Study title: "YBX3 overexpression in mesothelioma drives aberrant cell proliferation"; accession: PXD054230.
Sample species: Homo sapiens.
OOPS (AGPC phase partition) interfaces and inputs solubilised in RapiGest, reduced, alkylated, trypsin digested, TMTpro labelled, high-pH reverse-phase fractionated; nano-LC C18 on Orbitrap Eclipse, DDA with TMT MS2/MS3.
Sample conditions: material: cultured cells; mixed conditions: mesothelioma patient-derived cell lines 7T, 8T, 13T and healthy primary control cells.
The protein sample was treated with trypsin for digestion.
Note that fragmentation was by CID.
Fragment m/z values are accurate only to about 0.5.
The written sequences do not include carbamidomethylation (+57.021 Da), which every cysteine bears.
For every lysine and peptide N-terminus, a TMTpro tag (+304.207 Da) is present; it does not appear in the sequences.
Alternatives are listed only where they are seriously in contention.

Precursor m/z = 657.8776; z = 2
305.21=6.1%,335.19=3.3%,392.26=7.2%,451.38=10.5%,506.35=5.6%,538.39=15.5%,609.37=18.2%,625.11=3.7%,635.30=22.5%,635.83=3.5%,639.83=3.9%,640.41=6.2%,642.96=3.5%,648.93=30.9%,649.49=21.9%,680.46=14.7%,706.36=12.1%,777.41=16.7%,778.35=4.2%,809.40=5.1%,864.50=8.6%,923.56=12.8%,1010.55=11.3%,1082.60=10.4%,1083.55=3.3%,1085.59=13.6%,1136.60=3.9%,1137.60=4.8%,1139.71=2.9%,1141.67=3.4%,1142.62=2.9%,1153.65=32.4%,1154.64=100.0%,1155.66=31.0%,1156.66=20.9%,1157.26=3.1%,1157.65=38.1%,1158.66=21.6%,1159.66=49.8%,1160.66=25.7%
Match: SNEAASK
ID confidence: 0.99
Chemical formula: C43[13C]14H97N11[15N]4O19
Calculated mass: 1313.7436 Da
Matched intensity: 30%
Backbone bonds with an ion: 6 of 6
Measured neutral mass: 1313.741 Da
Order not fixed by the main ion series: none
Annotated peaks:
305.21=6.1% "?",335.19=3.3% "?",392.26=7.2% "b1",451.38=10.5% "y1",506.35=5.6% "b2",538.39=15.5% "y2",609.37=18.2% "y3",625.11=3.7% "?",635.30=22.5% "b3",635.83=3.5% "?",639.83=3.9% "?",640.41=6.2% "?",642.96=3.5% "?",648.93=30.9% "p-18(2+)",649.49=21.9% "?",680.46=14.7% "y4",706.36=12.1% "b4",777.41=16.7% "b5",778.35=4.2% "b5 iso1",809.40=5.1% "y5",864.50=8.6% "b6",923.56=12.8% "y6",1010.55=11.3% "?",1082.60=10.4% "?",1083.55=3.3% "?",1085.59=13.6% "?",1136.60=3.9% "?",1137.60=4.8% "?",1139.71=2.9% "?",1141.67=3.4% "?",1142.62=2.9% "?",1153.65=32.4% "?",1154.64=100.0% "?",1155.66=31.0% "?",1156.66=20.9% "?",1157.26=3.1% "?",1157.65=38.1% "?",1158.66=21.6% "?",1159.66=49.8% "?",1160.66=25.7% "?"